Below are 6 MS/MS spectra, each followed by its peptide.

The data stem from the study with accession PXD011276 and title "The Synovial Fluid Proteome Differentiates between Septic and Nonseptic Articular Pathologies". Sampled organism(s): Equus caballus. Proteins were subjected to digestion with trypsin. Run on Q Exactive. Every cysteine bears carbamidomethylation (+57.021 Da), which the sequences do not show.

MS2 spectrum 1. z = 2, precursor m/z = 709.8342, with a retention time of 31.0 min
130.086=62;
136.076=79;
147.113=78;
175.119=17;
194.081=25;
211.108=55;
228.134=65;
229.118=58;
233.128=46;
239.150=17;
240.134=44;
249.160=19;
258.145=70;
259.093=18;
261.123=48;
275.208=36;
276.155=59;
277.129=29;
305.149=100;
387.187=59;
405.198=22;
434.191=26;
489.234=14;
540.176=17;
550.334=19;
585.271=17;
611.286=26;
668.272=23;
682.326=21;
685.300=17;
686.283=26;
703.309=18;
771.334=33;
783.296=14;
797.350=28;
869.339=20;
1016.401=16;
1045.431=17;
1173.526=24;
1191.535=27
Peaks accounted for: [(147.113, "y(1)"), (275.208, "y(2)"), (550.334, "y(4)"), (703.309, "y(5)"), (1191.535, "y(9)"), (228.134, "b(2)"), (869.339, "b(7)"), (1016.401, "b(8)"), (130.086, "y(1)-NH3"), (685.300, "y(5)-H2O"), (686.283, "y(5)-NH3"), (1173.526, "y(9)-H2O"), (211.108, "b(2)-NH3"), (489.234, "internal PYLD"), (136.076, "Y immonium")]
Top hit: VQPYLDDFQKK + a calcium ion in place of two protons (+37.947 Da) (site open)
Posterior probability: 0.90
From protein: Apolipoprotein A-I (APOA1, A0A9L0RR06) | Protein positions: 120-130

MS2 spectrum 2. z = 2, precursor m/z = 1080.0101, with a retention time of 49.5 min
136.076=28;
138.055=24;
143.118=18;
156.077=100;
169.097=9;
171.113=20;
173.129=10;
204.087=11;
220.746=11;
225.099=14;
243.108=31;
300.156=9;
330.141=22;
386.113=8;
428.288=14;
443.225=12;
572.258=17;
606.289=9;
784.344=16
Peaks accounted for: [(156.077, "y(1)"), (243.108, "y(2)"), (330.141, "y(3)"), (443.225, "y(4)"), (606.289, "y(5)"), (572.258, "b(4)"), (784.344, "b(6)"), (225.099, "y(2)-H2O"), (143.118, "internal GL-CO"), (171.113, "internal GL"), (300.156, "internal EGL"), (136.076, "Y immonium")]
Top hit: NWRDPDQTEGLGLAYLSSH
Posterior probability: 0.90
Intensity explained: 77% | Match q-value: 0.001 | From protein: Gelsolin (GSN, Q28372) | Protein positions: 344-362 | Peptide ends: one end was not made by the enzyme

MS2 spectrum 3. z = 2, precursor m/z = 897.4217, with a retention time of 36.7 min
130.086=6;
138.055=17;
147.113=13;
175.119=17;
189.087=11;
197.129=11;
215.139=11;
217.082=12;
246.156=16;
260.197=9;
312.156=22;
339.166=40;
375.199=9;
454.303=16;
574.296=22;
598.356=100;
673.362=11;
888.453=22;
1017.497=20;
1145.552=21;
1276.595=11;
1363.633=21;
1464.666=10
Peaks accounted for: [(175.119, "y(1)"), (246.156, "y(2)"), (375.199, "y(3)"), (574.296, "y(5)"), (673.362, "y(6)"), (888.453, "y(8)"), (1017.497, "y(9)"), (1145.552, "y(10)"), (1276.595, "y(11)"), (1363.633, "y(12)"), (1464.666, "y(13)"), (217.082, "b(2)"), (312.156, "b(3)-H2O"), (189.087, "a(2)"), (197.129, "internal TL-H2O"), (215.139, "internal TL")]
Top hit: DTLTSMQESQVAQQ(deam)AR
Posterior probability: 0.95
Not ruled out: DTLTSMQESQVAQ(deam)QAR 0.05
Positional isomers that this scan does not fully resolve.
Intensity explained: 55% | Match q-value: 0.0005 | From protein: Apolipoprotein C-III (APOC3, P0DN28) | Protein positions: 43-58

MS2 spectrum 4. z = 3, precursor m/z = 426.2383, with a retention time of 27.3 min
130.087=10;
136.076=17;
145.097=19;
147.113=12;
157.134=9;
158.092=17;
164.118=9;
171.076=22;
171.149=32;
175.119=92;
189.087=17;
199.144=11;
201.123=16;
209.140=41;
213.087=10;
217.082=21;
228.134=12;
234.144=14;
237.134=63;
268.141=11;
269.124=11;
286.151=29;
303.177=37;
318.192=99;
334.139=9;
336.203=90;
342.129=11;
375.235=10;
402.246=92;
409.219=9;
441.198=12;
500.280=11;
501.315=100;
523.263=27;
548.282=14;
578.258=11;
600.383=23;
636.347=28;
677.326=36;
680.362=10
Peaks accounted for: [(175.119, "y(1)"), (303.177, "y(2)"), (402.246, "y(3)"), (501.315, "y(4)"), (600.383, "y(5)"), (237.134, "b(2)"), (336.203, "b(3)"), (548.282, "b(5)"), (677.326, "b(6)"), (158.092, "y(1)-NH3"), (286.151, "y(2)-NH3"), (318.192, "b(3)-H2O"), (209.140, "a(2)"), (171.149, "internal VV-CO"), (199.144, "internal VV"), (213.087, "internal PN(deam)"), (228.134, "internal VQ"), (342.129, "internal PN(deam)E"), (441.198, "internal VPN(deam)E")]
Top hit: HVVPN(deam)EVVVQR
Posterior probability: 0.95
Intensity explained: 73% | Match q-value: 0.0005

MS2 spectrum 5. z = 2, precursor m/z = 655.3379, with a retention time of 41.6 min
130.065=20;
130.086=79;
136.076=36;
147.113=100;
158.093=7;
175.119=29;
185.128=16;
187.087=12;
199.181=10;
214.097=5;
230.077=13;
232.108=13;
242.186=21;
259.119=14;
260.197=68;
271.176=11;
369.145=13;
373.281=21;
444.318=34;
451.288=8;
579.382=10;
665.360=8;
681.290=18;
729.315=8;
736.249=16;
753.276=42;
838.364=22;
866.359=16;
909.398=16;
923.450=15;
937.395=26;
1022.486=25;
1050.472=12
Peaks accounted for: [(147.113, "y(1)"), (260.197, "y(2)"), (373.281, "y(3)"), (444.318, "y(4)"), (230.077, "b(2)"), (753.276, "b(6)"), (866.359, "b(7)"), (937.395, "b(8)"), (1050.472, "b(9)"), (130.086, "y(1)-NH3"), (242.186, "y(2)-H2O"), (736.249, "b(6)-NH3"), (838.364, "a(7)"), (909.398, "a(8)"), (1022.486, "a(9)"), (185.128, "internal IA")]
Top hit: DNLDRDIALLK with an aluminium ion in place of three protons (+23.958 Da); the site is not settled
Posterior probability: 0.90
From protein: Prothrombin (F2, F7BFJ1) | Protein positions: 457-467

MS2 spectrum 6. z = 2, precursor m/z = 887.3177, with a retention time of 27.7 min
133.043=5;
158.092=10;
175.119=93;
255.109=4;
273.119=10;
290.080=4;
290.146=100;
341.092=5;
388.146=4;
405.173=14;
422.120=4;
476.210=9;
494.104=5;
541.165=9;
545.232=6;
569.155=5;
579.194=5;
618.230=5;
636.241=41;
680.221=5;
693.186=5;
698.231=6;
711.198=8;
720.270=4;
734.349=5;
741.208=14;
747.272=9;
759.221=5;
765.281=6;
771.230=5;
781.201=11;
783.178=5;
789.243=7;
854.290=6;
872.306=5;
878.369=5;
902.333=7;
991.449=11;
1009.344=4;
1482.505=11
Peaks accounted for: [(175.119, "y(1)"), (290.146, "y(2)"), (405.173, "y(3)"), (476.210, "y(4)"), (636.241, "y(5)"), (765.281, "y(6)"), (878.369, "y(7)"), (991.449, "y(8)"), (290.080, "b(2)"), (783.178, "b(6)"), (1009.344, "b(8)"), (158.092, "y(1)-NH3"), (273.119, "y(2)-NH3"), (388.146, "y(3)-NH3"), (618.230, "y(5)-H2O"), (747.272, "y(6)-H2O"), (569.155, "b(4)-H2O"), (422.120, "a(3)"), (494.104, "internal CHGD(al)"), (133.043, "C(cam) immonium")]
Top hit: ECCHGDLLECADDR + an aluminium ion in place of three protons (+23.958 Da) (site open)
Posterior probability: 0.90